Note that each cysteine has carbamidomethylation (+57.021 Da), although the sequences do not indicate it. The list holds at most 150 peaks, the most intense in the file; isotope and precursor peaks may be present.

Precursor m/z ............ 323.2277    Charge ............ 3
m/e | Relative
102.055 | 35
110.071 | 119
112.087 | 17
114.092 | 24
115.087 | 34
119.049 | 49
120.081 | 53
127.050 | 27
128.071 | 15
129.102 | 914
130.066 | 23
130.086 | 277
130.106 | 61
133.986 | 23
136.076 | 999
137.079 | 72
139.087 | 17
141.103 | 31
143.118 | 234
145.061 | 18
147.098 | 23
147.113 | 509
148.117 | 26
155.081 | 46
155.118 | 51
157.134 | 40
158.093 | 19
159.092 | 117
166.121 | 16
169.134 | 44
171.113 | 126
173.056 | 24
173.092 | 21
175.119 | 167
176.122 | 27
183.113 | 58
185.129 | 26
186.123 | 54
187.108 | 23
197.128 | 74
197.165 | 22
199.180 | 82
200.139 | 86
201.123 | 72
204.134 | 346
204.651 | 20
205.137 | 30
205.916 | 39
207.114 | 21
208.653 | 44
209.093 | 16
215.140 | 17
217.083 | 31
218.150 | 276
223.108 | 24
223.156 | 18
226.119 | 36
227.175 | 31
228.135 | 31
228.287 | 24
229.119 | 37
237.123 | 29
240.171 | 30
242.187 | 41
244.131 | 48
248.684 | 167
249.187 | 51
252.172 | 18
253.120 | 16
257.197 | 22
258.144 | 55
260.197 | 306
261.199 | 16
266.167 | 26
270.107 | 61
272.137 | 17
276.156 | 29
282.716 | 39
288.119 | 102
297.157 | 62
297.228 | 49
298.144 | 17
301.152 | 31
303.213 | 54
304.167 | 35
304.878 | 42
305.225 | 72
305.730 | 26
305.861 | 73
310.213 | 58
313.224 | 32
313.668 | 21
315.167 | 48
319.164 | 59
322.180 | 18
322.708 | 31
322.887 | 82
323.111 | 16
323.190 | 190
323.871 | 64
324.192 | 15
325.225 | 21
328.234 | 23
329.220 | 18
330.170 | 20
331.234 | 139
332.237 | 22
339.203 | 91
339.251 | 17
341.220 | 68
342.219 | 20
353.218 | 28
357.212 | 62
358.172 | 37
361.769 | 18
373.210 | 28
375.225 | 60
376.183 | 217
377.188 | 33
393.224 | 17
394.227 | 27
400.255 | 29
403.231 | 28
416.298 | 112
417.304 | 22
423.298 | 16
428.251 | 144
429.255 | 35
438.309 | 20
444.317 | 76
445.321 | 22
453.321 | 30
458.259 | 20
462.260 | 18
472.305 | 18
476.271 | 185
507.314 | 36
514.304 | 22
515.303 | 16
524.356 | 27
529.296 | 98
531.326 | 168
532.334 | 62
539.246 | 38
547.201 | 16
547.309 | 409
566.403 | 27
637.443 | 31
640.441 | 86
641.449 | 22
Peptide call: AKKPVLIAK
Probability: 99%
Other contenders: n/a
Modifications: none | Monoisotopic mass: 966.6590 Da | Precursor error: +2.4 ppm | Explained intensity: 26% | Bond coverage: 6 of 8 | Observed mass: 966.661 Da | Residues whose order the peaks leave open: A1-K2, P4-V5
Annotated peaks: y1 at 147.113; y2 at 218.150; y3 at 331.234; y3(2+) at 166.121; y4 at 444.317; y6 at 640.441; b2 at 200.139; b3 at 328.234; b5 at 524.356; b6 at 637.443; y1-H2O at 129.102; y1-NH3 at 130.086; y2-NH3 at 201.123; y3-H2O at 313.224; b2-NH3 at 183.113; y1-H2O isotope at 130.106; y1 isotope at 148.117; y3 isotope at 332.237; y4 isotope at 445.321; y6 isotope at 641.449

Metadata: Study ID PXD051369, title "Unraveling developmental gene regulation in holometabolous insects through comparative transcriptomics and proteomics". Sample organism: Bombyx mori. Experimental condition: material: whole animal; time: egg, freshly laid (white); stage: egg. Digestion was done with trypsin. How were the spectra acquired? On Orbitrap Exploris 480, using HCD.